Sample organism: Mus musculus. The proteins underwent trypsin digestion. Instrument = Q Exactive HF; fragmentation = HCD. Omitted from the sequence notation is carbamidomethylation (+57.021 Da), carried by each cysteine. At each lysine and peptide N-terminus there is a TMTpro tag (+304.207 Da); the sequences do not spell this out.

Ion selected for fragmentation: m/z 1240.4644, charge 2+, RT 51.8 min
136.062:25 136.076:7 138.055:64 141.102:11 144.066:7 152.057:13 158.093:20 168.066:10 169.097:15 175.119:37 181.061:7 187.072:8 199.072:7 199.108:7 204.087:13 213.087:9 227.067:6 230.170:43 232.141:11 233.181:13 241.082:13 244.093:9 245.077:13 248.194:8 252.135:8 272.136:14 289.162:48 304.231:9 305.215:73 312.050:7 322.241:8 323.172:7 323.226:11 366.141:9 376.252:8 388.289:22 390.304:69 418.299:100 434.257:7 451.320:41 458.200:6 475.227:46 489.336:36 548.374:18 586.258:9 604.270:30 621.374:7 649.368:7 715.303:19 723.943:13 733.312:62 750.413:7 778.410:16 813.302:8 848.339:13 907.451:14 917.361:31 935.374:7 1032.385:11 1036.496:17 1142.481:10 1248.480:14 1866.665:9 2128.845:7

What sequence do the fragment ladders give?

The precursor at m/z 1240.4644, charge 2+, has a neutral mass of 2478.914 Da.

Start at 19.018 (water plus a proton) and follow the y series from the C-terminus:
y1 175.119: +156.101 = R
y2 232.141: +57.022 = G
y3 289.162: +57.021 = G
y(n) 475.227: +186.065 = a gap consistent with W, or A + D, or E + G
y(n) 604.270: +129.043 = E
y(n) 733.312: +129.042 = E
y(n) 848.339: +115.027 = D
Interval from the last y ion to the full peptide (MH+): 1631.58 = a stretch that the mass alone does not identify

Starting from a proton (1.007), the b series reads from the N-terminus:
b1 418.299: +417.292 = L/I with the terminal +304.21
b2 489.336: +71.037 = A
b3 649.368: +160.032 = C(+57.02)
b4 778.410: +129.042 = E
b5 907.451: +129.041 = E
b6 1036.496: +129.045 = E

The complement of y 848.339 lies 596.09 from b 1036.496: a stretch that the mass alone does not identify

Partial sequence: LACEEE[596.09]DEE[186.065]GGR. Mass does not tell L from I, so L stands for either.

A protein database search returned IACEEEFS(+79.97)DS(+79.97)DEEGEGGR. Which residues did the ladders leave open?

FS(+79.97)DS(+79.97) weighs 596.092, for the gap of 596.09.
GE weighs 186.064, for the gap of 186.065.
Calculated mass 2478.910 Da; observed 2478.914 Da.

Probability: 99%
Labelled peaks:
- b1, 418.299
- cleaved tag, 305.215
- a1, 390.304
- y7, 733.312
- y3, 289.162
- y5, 475.227
- y1, 175.119
- b2, 489.336
- y9-H3PO4, 917.361
- y6, 604.270
- y1-NH3, 158.093
- y7-H2O, 715.303
- b6, 1036.496
- b4, 778.410
- y3-NH3, 272.136
- b5, 907.451
- y8, 848.339
- internal DE, 245.077
- y10-H3PO4, 1032.385
- y2, 232.141
- y6-H2O, 586.258
- internal GEG, 244.093
- internal EG, 187.072
- b3, 649.368
- a4, 750.413
- a3, 621.374
- internal DE-H2O, 227.067
- y5-NH3, 458.200